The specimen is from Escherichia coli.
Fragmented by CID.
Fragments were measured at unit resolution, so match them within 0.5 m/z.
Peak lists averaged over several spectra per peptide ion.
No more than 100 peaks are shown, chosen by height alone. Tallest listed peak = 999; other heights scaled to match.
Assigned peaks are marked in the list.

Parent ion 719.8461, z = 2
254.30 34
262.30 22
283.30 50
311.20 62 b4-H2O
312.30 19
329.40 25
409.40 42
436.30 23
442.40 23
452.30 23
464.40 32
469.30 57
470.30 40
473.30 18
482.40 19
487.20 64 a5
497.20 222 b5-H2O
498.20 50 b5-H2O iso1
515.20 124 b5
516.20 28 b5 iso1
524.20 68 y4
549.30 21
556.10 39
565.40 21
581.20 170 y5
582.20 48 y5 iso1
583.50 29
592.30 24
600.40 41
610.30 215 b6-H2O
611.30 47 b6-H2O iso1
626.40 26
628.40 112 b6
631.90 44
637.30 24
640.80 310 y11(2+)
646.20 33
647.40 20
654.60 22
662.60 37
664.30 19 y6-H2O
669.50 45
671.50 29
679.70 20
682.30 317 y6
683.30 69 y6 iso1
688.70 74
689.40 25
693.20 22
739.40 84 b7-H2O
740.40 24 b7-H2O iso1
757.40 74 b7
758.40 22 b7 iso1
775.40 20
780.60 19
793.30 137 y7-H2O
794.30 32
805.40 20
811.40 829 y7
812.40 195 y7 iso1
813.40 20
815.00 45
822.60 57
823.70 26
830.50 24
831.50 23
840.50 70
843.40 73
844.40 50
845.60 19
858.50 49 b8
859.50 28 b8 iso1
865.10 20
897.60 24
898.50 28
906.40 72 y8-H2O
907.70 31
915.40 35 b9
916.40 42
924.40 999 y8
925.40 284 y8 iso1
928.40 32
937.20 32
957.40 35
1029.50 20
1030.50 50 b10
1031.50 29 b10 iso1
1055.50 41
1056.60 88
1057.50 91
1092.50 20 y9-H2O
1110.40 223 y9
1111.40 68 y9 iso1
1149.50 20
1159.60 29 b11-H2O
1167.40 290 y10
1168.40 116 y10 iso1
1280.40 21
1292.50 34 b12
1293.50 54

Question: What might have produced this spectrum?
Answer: GTLGWIETGDFDK (confident)

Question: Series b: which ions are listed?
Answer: b5, b6, b7, b8, b9, b10 and b12.

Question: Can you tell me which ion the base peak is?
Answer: The peak at m/z 924.40 is the ion y8, which here means the last 8 residues (IETGDFDK), charge 1+.